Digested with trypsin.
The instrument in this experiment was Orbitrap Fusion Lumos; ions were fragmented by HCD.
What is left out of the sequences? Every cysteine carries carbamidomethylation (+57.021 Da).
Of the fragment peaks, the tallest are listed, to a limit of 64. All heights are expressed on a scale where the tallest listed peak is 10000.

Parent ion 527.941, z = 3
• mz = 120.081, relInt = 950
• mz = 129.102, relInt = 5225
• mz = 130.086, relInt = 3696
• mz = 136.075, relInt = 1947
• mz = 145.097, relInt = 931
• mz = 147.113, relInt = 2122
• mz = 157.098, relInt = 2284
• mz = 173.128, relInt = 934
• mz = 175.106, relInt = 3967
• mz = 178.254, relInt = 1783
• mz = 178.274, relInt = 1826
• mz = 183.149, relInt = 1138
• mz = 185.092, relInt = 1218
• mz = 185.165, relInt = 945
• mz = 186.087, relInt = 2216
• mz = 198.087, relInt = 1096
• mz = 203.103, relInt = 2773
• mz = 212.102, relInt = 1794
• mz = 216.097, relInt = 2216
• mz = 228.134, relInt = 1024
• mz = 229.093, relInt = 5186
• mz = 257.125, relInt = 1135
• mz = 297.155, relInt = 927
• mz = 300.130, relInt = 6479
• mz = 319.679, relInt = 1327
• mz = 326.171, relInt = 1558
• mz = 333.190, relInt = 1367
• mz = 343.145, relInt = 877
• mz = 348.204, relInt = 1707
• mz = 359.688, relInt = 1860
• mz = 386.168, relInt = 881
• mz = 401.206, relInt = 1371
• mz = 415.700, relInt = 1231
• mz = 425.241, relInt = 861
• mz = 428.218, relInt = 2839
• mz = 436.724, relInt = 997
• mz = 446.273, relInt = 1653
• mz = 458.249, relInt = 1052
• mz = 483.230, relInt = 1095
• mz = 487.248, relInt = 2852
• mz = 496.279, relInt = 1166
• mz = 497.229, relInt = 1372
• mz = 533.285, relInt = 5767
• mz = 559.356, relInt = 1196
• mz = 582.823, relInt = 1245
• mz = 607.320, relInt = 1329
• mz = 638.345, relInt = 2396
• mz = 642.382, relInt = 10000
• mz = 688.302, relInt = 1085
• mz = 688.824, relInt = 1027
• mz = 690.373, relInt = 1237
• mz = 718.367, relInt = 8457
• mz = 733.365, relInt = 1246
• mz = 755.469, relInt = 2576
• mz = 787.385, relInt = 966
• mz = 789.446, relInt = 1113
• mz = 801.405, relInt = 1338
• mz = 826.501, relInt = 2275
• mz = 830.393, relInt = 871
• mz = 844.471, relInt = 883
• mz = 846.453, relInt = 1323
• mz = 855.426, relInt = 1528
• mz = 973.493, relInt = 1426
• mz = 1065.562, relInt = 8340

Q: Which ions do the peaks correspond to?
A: y3 458.249 | y5 718.367 | y5^2 359.688 | y6 855.426 | y6^2 428.218 | y8 1065.562 | y8^2 533.285 | y9^2 582.823 | b2 203.103 | b2-H2O 185.092 | b8-H2O 846.453 | a2 175.106 | internal PLH 348.204 | immonium Y 136.075

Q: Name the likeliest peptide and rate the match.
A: TTNTVPLHPYWPR
Match confidence: 0.99
Not ruled out: none close
Probable second peptide in the scan: HALKGAGTDEKVLTEIIASR (4+, m/z 528.05): y3 333.190 | y4 446.273 | y5 559.356 | y7 789.446